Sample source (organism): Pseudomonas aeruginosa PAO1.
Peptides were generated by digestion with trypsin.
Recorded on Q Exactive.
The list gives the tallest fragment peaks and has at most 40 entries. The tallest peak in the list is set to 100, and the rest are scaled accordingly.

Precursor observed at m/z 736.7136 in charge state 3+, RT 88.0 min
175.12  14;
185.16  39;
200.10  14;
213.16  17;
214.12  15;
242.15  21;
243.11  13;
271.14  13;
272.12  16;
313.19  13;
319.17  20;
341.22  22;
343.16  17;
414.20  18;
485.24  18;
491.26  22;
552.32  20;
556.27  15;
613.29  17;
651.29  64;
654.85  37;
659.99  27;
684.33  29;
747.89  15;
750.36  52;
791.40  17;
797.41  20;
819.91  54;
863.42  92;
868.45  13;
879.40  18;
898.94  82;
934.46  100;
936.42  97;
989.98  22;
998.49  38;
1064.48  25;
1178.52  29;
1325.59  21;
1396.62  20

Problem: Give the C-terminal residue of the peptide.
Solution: That is arginine (R).

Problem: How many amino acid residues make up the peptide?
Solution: Its length is 21 residues.

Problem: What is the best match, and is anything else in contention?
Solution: VLQAASGSADAVSVERDTLYR
Estimated probability: 99%

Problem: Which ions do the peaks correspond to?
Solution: 175.12 y1+, 185.16 a2+, 200.10 int. QA, 213.16 b2+, 242.15 int. LQ, 271.14 int. QAA, 313.19 int. LQA, 341.22 b3+, 552.32 y4+, 654.85 y11++, 747.89 y13++, 791.40 y14++, 819.91 y15++, 863.42 y16++, 898.94 y17++, 934.46 y18++, 989.98 y19-NH3++, 998.49 y19++

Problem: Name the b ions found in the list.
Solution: b2 and b3.

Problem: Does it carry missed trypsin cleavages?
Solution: 1, after R16.

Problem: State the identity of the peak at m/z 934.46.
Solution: The ion at m/z 934.46 is y18++, corresponding to the last 18 residues (AASGSADAVSVERDTLYR), charge 2+.

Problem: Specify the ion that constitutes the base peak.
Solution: At m/z 934.46: y18++, corresponding to the last 18 residues (AASGSADAVSVERDTLYR), charge 2+.